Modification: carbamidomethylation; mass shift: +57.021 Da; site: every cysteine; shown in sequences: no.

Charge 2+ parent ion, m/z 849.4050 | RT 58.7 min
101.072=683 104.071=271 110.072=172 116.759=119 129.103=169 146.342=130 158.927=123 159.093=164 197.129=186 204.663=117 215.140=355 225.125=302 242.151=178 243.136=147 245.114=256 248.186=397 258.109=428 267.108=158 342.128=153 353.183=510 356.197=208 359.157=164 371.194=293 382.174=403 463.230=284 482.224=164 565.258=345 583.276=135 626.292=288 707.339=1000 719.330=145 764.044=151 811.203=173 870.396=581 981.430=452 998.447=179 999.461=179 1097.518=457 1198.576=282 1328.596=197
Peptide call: ELQETVQYPVEHPE (prob. 0.99)
Chemical formula: C75H112N18O27; Residues the ladder does not order: E1-L2, V6-Q7, P9-E11, P13-E14
Fragment matches:
101.072=683[immonium Q] 104.071=271[unassigned] 110.072=172[immonium H] 116.759=119[unassigned] 129.103=169[unassigned] 146.342=130[unassigned] 158.927=123[unassigned] 159.093=164[unassigned] 197.129=186[int(PV)] 204.663=117[unassigned] 215.140=355[a_2] 225.125=302[b_2-H2O] 242.151=178[int(LQ)] 243.136=147[b_2] 245.114=256[y_2] 248.186=397[unassigned] 258.109=428[int(QE)] 267.108=158[int(EH)] 342.128=153[unassigned] 353.183=510[b_3-H2O] 356.197=208[unassigned] 359.157=164[int(QET)] 371.194=293[b_3] 382.174=403[y_3] 463.230=284[int(PVEH)] 482.224=164[b_4-H2O] 565.258=345[unassigned] 583.276=135[b_5-H2O] 626.292=288[unassigned] 707.339=1000[y_6] 719.330=145[y_12-H2O++] 764.044=151[unassigned] 811.203=173[unassigned] 870.396=581[y_7] 981.430=452[y_8-NH3] 998.447=179[unassigned] 999.461=179[unassigned] 1097.518=457[y_9] 1198.576=282[y_10] 1328.596=197[unassigned]

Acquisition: The biological material was derived from Marchantia polymorpha. Streptavidin or Myc-Trap pulldown, on-bead trypsin digestion, stage-tip desalting; nanoLC C18 (EASY-nLC) coupled to Q Exactive (Plus), DDA Top10/Top15 HCD. The digesting enzyme was trypsin. Setup: Q Exactive, HCD.